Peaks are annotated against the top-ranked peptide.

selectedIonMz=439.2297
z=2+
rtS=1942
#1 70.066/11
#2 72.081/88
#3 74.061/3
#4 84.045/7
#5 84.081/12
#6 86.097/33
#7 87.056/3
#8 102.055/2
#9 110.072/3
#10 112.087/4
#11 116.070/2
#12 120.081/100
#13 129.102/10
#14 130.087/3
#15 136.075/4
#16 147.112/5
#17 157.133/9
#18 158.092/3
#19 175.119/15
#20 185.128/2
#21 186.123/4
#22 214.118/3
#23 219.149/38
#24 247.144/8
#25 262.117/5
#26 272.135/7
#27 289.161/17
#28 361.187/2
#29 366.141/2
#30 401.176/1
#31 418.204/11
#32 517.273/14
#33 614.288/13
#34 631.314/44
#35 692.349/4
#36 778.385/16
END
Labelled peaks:
* 175.119 = y1
* 289.161 = y2
* 418.204 = y3
* 517.273 = y4
* 631.314 = y5
* 778.385 = y6
* 247.144 = b2
* 361.187 = b3
* 158.092 = y1-NH3
* 272.135 = y2-NH3
* 401.176 = y3-NH3
* 614.288 = y5-NH3
* 219.149 = a2
* 186.123 = internal-NV-CO
* 214.118 = internal-NV
* 262.117 = internal-FN
* 72.081 = V immonium
* 84.045 = E-H2O immonium
* 87.056 = N immonium
* 102.055 = E immonium
* 112.087 = R-NH3 immonium
* 120.081 = F immonium
Call: VFNVENR, high
PTMs: none | Formula: C38H60N12O12 | Error: -0.6 ppm | Bonds covered: 6 of 6 | Precursor neutral mass: 876.445 Da

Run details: Species sampled: Arabidopsis thaliana. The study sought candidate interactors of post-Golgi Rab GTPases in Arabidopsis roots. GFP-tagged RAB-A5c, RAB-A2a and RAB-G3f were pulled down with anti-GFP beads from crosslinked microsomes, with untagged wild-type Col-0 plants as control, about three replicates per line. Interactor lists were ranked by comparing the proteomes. Protease: trypsin. Acquisition instrument: Q Exactive.